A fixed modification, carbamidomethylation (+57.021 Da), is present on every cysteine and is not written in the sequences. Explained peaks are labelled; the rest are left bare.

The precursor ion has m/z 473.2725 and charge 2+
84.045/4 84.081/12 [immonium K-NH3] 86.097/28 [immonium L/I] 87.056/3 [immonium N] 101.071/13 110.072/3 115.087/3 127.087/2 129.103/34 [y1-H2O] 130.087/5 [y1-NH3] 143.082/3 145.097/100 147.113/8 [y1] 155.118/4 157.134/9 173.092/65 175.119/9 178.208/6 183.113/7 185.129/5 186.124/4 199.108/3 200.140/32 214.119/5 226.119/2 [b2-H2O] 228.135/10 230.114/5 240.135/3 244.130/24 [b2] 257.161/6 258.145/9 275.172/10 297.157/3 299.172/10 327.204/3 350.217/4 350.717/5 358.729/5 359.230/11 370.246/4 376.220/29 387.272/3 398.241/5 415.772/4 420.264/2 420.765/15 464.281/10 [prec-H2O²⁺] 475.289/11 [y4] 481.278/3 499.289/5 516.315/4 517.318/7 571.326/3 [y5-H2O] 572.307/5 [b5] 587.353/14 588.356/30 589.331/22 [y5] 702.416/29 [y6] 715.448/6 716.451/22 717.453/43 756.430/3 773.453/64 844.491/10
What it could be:
- KN[Deamidated]INTARK (fairly confident)
Modified residues: deamidation on N2
Elemental formula: C39H72N14O13
Precursor error: -10.4 ppm
Backbone bonds with an ion: 5 of 7
Measured neutral mass: 944.530 Da
Order not fixed by the main ion series: K1-N2, A6-R7

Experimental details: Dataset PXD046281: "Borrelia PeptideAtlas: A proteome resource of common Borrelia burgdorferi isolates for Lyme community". Sample organism: Borreliella burgdorferi. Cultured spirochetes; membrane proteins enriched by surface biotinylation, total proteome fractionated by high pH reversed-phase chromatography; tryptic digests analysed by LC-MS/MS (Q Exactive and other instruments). Recorded for this sample: run type: fraction series; strain: B31-5A4; extract: total proteome, high pH reversed-phase fractionation; fraction: fraction 14.